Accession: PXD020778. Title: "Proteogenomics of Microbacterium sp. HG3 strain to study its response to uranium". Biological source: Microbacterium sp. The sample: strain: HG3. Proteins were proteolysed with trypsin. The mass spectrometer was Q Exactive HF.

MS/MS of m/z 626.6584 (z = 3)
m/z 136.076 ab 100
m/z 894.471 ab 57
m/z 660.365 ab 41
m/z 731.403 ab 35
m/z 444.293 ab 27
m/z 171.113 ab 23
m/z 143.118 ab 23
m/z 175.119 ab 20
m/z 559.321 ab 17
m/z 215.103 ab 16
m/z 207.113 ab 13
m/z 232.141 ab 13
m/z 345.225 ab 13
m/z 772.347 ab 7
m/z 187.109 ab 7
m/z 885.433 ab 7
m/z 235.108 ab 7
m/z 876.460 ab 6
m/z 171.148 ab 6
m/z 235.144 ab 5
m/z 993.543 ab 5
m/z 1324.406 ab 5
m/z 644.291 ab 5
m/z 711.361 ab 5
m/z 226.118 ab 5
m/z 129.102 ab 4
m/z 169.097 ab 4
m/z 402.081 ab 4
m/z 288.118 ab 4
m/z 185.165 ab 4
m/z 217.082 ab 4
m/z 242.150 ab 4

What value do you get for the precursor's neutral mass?
1876.953 Da; that is (m/z − 1.00728) times 3.

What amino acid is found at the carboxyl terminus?
Arginine, symbol R.

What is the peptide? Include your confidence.
VAASEADAGLVYATDVIGR
ID confidence: very high

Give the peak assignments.
immonium Y at 136.076, a2 at 143.118, b2 at 171.113, y1 at 175.119, internal-DV-CO at 187.109, internal-YA-CO at 207.113, internal-DV at 215.103, internal-SE at 217.082, y2 at 232.141, internal-YA at 235.108, b3 at 242.150, internal-ASE at 288.118, y3 at 345.225, y4 at 444.293, y5 at 559.321, b7 at 644.291, y6 at 660.365, y7 at 731.403, b9 at 772.347, y8-H2O at 876.460, b10 at 885.433, y8 at 894.471, y9 at 993.543